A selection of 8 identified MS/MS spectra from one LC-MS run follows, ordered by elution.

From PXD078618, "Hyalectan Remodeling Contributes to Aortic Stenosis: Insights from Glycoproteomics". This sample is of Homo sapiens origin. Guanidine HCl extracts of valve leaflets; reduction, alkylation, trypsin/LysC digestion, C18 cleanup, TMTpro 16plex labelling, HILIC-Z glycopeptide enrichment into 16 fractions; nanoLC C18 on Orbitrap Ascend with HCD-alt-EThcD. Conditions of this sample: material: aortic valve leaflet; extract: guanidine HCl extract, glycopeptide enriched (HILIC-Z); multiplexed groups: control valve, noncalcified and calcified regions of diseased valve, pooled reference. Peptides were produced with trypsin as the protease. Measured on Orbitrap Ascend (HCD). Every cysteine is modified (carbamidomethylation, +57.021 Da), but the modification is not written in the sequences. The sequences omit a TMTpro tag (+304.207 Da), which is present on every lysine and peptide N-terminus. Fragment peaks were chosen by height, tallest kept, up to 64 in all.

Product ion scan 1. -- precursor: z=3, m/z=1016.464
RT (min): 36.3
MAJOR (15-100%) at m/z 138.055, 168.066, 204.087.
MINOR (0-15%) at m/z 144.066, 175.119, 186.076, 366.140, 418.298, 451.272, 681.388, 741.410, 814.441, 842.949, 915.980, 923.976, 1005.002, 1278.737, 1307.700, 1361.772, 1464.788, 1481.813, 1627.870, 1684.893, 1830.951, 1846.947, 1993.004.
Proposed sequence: LVSGN(+1768.64)LTDR
Reliability: high
Other contenders: none in contention
Mods: an N-glycan of composition HexNAc4Hex5Fuc1 on N5
Bonds covered: 2 of 8
Species: Homo sapiens
Neutral mass: 3046.370 Da
Residues the ladder does not order: V2-D8
Explained peaks: 138.06 HexNAc fragment | 144.07 HexNAc fragment | 168.07 HexNAc-2H2O | 175.12 y1 | 186.08 HexNAc-H2O | 204.09 HexNAc | 366.14 HexHexNAc | 418.30 b1 | 741.41 Y1++ | 814.44 Y1+Fuc++ | 842.95 Y2++ | 915.98 Y2+Fuc++ | 923.98 Y3++ | 1005.00 Y4++ | 1278.74 Y0 | 1481.81 Y1 | 1627.87 Y1+Fuc | 1684.89 Y2 | 1830.95 Y2+Fuc | 1846.95 Y3

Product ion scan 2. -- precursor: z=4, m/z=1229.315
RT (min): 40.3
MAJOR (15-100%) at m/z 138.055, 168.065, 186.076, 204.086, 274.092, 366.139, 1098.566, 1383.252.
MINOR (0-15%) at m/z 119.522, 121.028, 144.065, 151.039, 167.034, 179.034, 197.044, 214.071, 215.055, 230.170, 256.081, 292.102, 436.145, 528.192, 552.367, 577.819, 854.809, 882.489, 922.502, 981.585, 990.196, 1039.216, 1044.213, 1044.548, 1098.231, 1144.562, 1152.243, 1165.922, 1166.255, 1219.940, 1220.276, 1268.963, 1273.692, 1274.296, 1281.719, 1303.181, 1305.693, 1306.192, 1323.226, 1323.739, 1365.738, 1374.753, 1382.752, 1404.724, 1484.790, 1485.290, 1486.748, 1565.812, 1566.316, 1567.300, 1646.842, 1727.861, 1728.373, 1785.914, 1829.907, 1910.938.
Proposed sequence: KEDALNETRESETK plus an N-glycan near 2352 Da; its composition is open
Reliability: high
Other contenders: none in contention
Neutral mass: 4913.231 Da
Explained peaks: 138.06 HexNAc fragment | 144.07 HexNAc fragment | 168.07 HexNAc-2H2O | 186.08 HexNAc-H2O | 204.09 HexNAc | 274.09 NeuAc-H2O | 292.10 NeuAc | 366.14 HexHexNAc | 528.19 Hex2HexNAc | 552.37 y2 | 577.82 y7++ | 854.81 Y0+++ | 922.50 Y1+++ | 981.59 b3 | 990.20 Y2+++ | 1044.21 Y3+++ | 1044.55 Y3+++ isotope | 1098.23 Y4+++ | 1098.57 Y4+++ isotope | 1152.24 Y5+++ | 1281.72 Y0++ | 1383.25 Y1++ | 1484.79 Y2++ | 1485.29 Y2++ isotope | 1565.81 Y3++ | 1566.32 Y3++ isotope | 1646.84 Y4++ | 1727.86 Y5++ | 1728.37 Y5++ isotope

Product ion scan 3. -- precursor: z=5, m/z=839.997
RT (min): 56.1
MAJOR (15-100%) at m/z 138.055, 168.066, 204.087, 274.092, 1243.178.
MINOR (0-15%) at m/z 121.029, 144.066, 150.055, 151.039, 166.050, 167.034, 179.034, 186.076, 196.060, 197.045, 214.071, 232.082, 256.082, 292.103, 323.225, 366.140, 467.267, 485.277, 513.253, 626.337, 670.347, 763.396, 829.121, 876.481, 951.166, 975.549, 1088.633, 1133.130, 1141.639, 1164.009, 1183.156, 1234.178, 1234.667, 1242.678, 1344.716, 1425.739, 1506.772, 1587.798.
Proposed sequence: NSFN(+1913.68)ISNLLVLHLSHNR
Reliability: high
Other contenders: none in contention
Mods: an N-glycan of composition HexNAc4Hex5NeuAc1 on N4
Bonds covered: 6 of 16
Species: Homo sapiens
Neutral mass: 4194.949 Da
Residues the ladder does not order: N1-L8, S14-R17
Explained peaks: 138.06 HexNAc fragment | 144.07 HexNAc fragment | 168.07 HexNAc-2H2O | 186.08 HexNAc-H2O | 204.09 HexNAc | 274.09 NeuAc-H2O | 292.10 NeuAc | 366.14 HexHexNAc | 513.25 y4 | 626.34 y5 | 763.40 y6 | 829.12 Y1+++ | 876.48 y7 | 975.55 y8 | 1088.63 y9 | 1141.64 Y0++ | 1243.18 Y1++ | 1344.72 Y2++ | 1425.74 Y3++ | 1506.77 Y4++ | 1587.80 Y5++

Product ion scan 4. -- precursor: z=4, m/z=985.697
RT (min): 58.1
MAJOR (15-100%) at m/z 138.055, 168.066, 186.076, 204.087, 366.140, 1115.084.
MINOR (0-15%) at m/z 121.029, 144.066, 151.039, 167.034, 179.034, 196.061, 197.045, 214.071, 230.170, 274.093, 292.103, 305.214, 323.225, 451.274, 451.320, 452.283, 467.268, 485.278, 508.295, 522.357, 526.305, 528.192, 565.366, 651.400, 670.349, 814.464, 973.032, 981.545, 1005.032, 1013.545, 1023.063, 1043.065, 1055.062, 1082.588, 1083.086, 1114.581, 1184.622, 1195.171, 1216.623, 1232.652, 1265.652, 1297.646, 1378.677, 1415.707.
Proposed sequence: FLN(+1913.68)DTM(+15.99)AVYEAK
Reliability: high
Other contenders: none in contention
Mods: an N-glycan of composition HexNAc4Hex5NeuAc1 on N3 and oxidation on M6
Bonds covered: 7 of 11
Species: Homo sapiens
Neutral mass: 3938.759 Da
Residues the ladder does not order: N3-D4, T5-V8
Explained peaks: 138.06 HexNAc fragment | 144.07 HexNAc fragment | 168.07 HexNAc-2H2O | 186.08 HexNAc-H2O | 204.09 HexNAc | 274.09 NeuAc-H2O | 292.10 NeuAc | 305.21 whole tag | 366.14 HexHexNAc | 451.32 y1 | 452.28 b1 | 522.36 y2 | 528.19 Hex2HexNAc | 565.37 b2 | 651.40 y3 | 814.46 y4 | 1013.55 Y0++ | 1114.58 y7-NH3 | 1115.08 Y1++ | 1216.62 Y2++ | 1232.65 y8 | 1297.65 Y3++ | 1378.68 Y4++

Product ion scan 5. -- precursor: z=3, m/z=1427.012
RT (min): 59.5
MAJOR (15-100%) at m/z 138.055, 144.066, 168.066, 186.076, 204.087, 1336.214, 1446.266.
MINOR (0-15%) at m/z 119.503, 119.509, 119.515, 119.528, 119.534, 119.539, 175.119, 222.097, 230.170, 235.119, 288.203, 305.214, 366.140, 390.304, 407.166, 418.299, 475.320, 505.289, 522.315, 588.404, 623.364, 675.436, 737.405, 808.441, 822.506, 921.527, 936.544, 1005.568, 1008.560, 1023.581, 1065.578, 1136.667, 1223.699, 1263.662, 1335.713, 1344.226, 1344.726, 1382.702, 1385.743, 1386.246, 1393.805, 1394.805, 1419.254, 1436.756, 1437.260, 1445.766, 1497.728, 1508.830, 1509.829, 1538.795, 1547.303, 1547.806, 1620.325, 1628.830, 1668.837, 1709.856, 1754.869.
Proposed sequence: LGLSFNSISAVDNGSLANTPHLR with an N-glycan of about 1591 Da, composition not settled, taking the precursor as the M+1 isotope peak
Reliability: high
Other contenders: none in contention
Neutral mass: 4278.014 Da
Explained peaks: 138.06 HexNAc fragment | 144.07 HexNAc fragment | 168.07 HexNAc-2H2O | 175.12 y1 | 186.08 HexNAc-H2O | 204.09 HexNAc | 235.12 int. PH | 288.20 y2 | 305.21 whole tag | 366.14 HexHexNAc | 390.30 a1 | 418.30 b1 | 475.32 b2 | 505.29 y4-NH3 | 522.32 y4 | 588.40 b3 | 623.36 y5 | 675.44 b4 | 737.41 y6 | 808.44 y7 | 822.51 b5 | 921.53 y8 | 936.54 b6 | 1005.57 b7-H2O | 1008.56 y9 | 1023.58 b7 | 1065.58 y10 | 1136.67 b8 | 1223.70 b9 | 1344.23 Y0++ | 1344.73 Y0++ isotope | 1393.81 b11 | 1394.81 b11 isotope | 1445.77 Y1++ | 1446.27 Y1++ isotope | 1508.83 b12 | 1509.83 b12 isotope | 1547.30 Y2++ | 1620.33 Y2+Fuc++

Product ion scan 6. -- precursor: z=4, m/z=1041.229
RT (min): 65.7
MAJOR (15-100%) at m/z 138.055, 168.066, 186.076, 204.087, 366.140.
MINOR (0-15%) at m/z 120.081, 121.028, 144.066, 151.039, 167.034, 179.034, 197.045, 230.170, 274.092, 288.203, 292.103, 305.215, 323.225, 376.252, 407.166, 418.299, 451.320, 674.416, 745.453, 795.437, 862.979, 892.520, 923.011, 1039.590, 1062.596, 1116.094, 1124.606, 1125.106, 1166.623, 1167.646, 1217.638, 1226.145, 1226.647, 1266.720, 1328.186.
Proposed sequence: AGLQAFFQVQECN(+1913.68)K
Reliability: high
Other contenders: none in contention
Mods: an N-glycan of composition HexNAc4Hex5NeuAc1 on N13
Bonds covered: 8 of 13
Species: Homo sapiens
Neutral mass: 4160.887 Da
Residues the ladder does not order: G2-Q4, Q10-N13
Explained peaks: 120.08 imm(F) | 138.06 HexNAc fragment | 144.07 HexNAc fragment | 168.07 HexNAc-2H2O | 186.08 HexNAc-H2O | 204.09 HexNAc | 274.09 NeuAc-H2O | 292.10 NeuAc | 305.22 whole tag | 366.14 HexHexNAc | 376.25 b1 | 451.32 y1 | 674.42 b4 | 745.45 b5 | 892.52 b6 | 1039.59 b7 | 1124.61 Y0++ | 1125.11 Y0++ isotope | 1167.65 b8 | 1226.15 Y1++ | 1226.65 Y1++ isotope | 1266.72 b9

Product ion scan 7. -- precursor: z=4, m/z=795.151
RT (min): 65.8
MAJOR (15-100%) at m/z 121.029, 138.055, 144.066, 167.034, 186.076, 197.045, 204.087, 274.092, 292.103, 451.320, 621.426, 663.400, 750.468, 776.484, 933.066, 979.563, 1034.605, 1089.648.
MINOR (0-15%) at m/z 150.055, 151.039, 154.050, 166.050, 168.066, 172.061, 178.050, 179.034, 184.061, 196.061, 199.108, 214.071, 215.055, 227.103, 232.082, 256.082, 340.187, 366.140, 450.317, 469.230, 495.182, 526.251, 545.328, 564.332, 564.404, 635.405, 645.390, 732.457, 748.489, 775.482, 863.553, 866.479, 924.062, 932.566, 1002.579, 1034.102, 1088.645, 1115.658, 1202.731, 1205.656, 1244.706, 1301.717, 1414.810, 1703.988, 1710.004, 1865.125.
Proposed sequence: SATVIPEIEGIK, carrying O-linked sugar of composition HexNAc2Hex2NeuAc2 (+1312.455 Da) at an undetermined site
Reliability: high
Other contenders: none in contention
Neutral mass: 3176.575 Da
Explained peaks: 138.06 HexNAc fragment | 144.07 HexNAc fragment | 168.07 HexNAc-2H2O | 186.08 HexNAc-H2O | 199.11 int. PE-CO | 204.09 HexNAc | 227.10 int. PE | 274.09 NeuAc-H2O | 292.10 NeuAc | 340.19 int. IPE | 366.14 HexHexNAc | 451.32 y1 | 469.23 int. PEIE | 526.25 int. PEIEG | 545.33 y7++ | 564.33 b3 | 564.40 y2 | 621.43 y3 | 635.41 a4 | 645.39 b4-H2O | 663.40 b4 | 732.46 y4-H2O | 748.49 a5 | 750.47 y4 | 776.48 b5 | 863.55 y5 | 933.07 Y0++ | 1002.58 b7 | 1034.61 Y1++ | 1089.65 y7 | 1115.66 b8 | 1202.73 y8 | 1244.71 b9 | 1301.72 b10 | 1414.81 b11 | 1865.13 Y0

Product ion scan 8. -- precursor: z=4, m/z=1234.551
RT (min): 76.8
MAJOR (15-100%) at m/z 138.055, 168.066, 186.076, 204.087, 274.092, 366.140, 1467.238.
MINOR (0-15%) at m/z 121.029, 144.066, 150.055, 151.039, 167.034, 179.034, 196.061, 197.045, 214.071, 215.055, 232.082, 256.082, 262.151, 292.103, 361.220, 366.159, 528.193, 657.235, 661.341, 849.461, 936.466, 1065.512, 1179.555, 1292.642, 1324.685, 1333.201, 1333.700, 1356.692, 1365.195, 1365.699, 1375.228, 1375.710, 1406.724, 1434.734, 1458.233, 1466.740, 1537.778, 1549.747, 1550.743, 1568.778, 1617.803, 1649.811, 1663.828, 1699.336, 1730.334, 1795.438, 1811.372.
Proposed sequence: M(+15.99)LN(+2204.77)TSSLLEQLNEQFNWVSR at M+1
Reliability: high
Other contenders: none in contention
Mods: oxidation on M1 and an N-glycan of composition HexNAc4Hex5NeuAc2 on N3
Bonds covered: 8 of 19
Species: Homo sapiens
Neutral mass: 4934.175 Da (M+1 peak)
Residues the ladder does not order: M1-L8, E9-Q10, Q14-F15, N16-W17, S19-R20
Explained peaks: 138.06 HexNAc fragment | 144.07 HexNAc fragment | 168.07 HexNAc-2H2O | 186.08 HexNAc-H2O | 204.09 HexNAc | 262.15 y2 | 274.09 NeuAc-H2O | 292.10 NeuAc | 361.22 y3 | 366.14 HexHexNAc | 528.19 Hex2HexNAc | 657.24 HexHexNAcNeuAc | 661.34 y5 | 936.47 y7 | 1065.51 y8 | 1179.56 y9 | 1292.64 y10 | 1365.20 Y0++ | 1365.70 Y0++ isotope | 1466.74 Y1++ | 1467.24 Y1++ isotope | 1549.75 y12 | 1550.74 y12 isotope | 1730.33 Y4++ | 1811.37 Y5++